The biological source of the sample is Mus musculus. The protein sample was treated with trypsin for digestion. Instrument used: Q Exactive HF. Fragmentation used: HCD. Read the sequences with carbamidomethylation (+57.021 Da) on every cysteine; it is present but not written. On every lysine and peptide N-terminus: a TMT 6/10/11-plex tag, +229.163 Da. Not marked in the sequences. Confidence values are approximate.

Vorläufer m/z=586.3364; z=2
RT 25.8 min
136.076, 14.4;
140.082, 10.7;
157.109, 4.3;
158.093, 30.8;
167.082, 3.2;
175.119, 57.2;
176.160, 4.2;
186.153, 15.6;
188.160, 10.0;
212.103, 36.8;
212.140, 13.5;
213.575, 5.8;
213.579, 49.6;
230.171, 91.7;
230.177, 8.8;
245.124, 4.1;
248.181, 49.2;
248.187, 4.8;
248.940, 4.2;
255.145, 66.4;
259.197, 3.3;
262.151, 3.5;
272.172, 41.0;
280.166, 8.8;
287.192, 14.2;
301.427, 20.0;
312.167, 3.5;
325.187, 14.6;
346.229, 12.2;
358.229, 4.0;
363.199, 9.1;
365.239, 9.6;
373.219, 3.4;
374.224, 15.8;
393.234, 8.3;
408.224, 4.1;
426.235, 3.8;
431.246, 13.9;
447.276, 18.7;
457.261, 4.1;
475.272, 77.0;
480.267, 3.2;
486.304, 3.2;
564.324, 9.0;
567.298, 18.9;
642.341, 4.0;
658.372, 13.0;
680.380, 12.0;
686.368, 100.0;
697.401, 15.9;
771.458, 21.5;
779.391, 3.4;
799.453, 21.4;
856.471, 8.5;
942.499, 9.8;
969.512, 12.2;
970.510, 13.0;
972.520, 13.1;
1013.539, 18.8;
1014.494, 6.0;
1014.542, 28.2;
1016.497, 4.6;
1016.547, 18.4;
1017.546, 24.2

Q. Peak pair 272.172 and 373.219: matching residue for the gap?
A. Here the gap is 101.047, a match for threonine (T) with its residue mass of 101.048.

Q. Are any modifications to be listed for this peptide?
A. No modification to report.

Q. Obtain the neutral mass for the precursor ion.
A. Using (m/z − 1.00728) × 2, the mass is 1170.658 Da.

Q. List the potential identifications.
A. {"GSTPNLTPR": 0.99}

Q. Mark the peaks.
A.
686.37,b5
230.17,intact tag
475.27,b3
255.15,y2-NH3
175.12,y1
272.17,y2
212.10,PN internal
158.09,y1-NH3
771.46,a6
799.45,b6
447.28,a3
697.40,y6
374.22,b2
325.19,PNL internal
287.19,b1
658.37,a5
346.23,a2
680.38,y6-NH3
157.11,y1-H2O
457.26,b3-H2O
426.24,TPNL internal
373.22,y3
259.20,a1
486.30,y4

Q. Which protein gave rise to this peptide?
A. RBPJ-interacting and tubulin-associated protein 1 (Rita1, Q9D1H0), residues 76 to 84.